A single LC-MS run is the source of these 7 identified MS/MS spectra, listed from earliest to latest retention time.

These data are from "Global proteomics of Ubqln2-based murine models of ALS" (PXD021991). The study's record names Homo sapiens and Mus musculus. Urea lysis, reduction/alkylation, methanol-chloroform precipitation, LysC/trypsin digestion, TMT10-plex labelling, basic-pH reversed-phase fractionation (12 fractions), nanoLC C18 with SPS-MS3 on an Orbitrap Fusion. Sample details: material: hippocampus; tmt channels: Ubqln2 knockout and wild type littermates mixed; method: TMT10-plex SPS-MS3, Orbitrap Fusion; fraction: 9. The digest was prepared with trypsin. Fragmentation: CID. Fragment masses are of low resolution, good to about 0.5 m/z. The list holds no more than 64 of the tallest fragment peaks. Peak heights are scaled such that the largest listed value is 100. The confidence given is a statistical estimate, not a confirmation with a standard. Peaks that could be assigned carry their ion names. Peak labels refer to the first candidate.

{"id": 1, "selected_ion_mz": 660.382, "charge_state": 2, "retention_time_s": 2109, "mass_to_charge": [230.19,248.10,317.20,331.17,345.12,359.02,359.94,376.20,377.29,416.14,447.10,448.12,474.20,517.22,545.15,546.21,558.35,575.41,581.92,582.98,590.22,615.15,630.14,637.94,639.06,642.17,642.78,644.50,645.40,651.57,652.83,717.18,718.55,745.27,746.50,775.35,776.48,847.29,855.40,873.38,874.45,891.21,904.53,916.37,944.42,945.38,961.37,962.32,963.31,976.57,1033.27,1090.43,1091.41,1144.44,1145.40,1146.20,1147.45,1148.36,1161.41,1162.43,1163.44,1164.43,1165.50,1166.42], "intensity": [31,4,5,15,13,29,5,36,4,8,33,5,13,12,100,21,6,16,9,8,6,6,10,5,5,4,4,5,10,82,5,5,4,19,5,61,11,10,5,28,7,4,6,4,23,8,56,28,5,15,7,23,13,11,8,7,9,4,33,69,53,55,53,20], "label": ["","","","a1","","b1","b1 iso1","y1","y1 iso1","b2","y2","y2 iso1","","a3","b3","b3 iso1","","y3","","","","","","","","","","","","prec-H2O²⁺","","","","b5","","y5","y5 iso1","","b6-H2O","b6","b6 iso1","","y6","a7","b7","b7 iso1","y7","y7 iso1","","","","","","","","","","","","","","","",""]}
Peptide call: (tmt)-EGELSQAK(tmt) (confidence 98%)
Species: Mus musculus

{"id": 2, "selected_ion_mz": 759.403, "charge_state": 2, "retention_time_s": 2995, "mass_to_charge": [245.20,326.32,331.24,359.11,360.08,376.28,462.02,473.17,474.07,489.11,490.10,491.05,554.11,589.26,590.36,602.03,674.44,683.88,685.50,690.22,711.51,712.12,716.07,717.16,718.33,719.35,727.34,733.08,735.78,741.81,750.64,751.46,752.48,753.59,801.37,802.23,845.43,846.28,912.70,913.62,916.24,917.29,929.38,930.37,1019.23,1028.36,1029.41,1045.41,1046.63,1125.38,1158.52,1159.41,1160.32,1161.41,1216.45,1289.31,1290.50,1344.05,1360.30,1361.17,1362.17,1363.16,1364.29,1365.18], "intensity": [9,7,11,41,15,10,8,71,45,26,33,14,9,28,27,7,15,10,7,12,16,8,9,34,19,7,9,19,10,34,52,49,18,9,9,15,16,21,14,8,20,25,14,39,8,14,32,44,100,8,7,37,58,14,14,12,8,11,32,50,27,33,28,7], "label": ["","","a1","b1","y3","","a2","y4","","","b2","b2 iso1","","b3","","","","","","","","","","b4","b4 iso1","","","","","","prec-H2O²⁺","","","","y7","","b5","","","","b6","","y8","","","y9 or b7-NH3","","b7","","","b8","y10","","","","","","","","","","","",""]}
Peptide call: (tmt)-EMVQQAELGQR (confidence 99%)

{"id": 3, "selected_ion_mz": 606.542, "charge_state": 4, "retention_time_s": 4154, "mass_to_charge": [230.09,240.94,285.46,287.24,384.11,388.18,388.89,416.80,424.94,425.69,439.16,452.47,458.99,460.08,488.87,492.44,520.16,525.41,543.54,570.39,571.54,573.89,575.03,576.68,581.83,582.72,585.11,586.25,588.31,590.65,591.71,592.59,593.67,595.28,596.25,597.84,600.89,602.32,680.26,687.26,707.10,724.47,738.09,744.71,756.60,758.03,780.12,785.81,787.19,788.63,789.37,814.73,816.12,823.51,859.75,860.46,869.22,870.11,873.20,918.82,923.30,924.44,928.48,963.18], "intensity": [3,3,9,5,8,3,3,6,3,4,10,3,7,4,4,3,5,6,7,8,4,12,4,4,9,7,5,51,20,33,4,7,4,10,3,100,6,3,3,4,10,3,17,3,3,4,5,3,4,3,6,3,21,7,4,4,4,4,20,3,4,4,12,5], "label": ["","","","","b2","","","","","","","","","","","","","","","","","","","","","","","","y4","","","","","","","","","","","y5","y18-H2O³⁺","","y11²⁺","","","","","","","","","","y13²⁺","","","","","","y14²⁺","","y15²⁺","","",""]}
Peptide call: (tmt)-GPPPTNGVM(ox)HVDEC(cam)VEFHR (confidence 99%)

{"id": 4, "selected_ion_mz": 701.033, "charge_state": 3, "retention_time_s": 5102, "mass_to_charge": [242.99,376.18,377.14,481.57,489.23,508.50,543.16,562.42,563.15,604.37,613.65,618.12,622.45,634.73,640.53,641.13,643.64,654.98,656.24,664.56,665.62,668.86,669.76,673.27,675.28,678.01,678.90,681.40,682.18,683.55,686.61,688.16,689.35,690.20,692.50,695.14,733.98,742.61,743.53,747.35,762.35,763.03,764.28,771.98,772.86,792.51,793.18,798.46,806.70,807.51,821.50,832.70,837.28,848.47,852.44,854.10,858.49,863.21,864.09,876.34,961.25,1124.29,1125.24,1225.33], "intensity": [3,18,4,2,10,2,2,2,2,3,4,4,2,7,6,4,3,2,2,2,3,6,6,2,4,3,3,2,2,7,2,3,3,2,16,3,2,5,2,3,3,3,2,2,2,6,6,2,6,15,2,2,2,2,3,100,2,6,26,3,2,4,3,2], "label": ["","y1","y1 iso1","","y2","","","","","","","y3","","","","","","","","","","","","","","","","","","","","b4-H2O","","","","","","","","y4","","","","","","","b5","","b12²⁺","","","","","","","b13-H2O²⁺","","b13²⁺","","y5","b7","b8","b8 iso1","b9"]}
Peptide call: (tmt)-TVEM(ox)SPAYTEEELK(tmt) (confidence 99%)
Species: Mus musculus

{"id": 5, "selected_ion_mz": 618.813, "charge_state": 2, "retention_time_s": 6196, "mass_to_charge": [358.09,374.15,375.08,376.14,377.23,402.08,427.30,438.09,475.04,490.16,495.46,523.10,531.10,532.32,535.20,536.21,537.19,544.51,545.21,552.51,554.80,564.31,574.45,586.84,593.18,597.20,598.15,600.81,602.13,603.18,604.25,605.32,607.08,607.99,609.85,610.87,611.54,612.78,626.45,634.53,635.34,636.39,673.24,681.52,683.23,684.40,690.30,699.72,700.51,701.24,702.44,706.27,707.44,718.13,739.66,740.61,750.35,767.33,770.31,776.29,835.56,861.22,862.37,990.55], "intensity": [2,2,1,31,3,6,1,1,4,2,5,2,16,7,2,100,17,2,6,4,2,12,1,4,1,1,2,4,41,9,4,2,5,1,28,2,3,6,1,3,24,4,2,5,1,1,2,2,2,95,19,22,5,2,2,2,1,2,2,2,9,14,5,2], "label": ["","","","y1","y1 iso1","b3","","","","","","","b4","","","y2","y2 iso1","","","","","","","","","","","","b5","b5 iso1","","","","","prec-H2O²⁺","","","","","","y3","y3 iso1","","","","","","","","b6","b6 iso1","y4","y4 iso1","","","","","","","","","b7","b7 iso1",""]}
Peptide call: (ac)-MDLEAVC(cam)K(tmt) (confidence 99%)
Species: Mus musculus

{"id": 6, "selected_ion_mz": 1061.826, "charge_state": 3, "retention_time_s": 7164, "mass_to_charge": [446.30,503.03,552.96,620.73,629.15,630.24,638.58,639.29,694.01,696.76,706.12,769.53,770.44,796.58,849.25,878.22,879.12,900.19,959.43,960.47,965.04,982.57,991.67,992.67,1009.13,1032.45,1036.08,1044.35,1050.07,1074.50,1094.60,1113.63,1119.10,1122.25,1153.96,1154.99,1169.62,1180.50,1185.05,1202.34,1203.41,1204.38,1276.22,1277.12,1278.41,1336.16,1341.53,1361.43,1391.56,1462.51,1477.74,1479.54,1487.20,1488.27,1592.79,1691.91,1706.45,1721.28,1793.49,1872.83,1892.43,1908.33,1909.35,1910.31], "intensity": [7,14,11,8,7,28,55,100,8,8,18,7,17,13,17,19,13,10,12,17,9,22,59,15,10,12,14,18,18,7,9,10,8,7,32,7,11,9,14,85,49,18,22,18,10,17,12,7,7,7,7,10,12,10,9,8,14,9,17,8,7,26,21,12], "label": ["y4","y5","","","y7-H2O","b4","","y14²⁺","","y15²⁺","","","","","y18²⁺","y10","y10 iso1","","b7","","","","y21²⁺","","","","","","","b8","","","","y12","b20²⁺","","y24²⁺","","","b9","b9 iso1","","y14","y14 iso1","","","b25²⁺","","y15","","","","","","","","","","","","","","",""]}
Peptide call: (tmt)-VSVDSELDQPSTSMSDPGPFGSSGSGPSSR (confidence 90%)
Species: Mus musculus

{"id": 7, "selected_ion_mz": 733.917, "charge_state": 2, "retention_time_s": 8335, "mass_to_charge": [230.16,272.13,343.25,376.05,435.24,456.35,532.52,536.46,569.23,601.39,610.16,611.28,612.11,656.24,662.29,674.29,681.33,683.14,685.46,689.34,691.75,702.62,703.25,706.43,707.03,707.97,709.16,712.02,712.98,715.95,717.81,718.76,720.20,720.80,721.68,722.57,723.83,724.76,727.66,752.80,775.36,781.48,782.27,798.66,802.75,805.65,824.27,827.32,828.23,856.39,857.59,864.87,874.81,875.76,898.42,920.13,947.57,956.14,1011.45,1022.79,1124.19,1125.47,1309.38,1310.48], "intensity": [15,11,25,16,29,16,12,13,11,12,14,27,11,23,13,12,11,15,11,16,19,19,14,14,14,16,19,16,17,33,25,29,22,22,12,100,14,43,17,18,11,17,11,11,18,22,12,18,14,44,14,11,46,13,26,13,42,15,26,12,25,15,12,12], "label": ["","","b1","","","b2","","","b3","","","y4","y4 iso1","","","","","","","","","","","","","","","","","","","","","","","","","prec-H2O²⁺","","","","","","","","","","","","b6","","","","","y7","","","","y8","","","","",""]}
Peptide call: (tmt)-LLLSAELYC(cam)R (confidence 98%)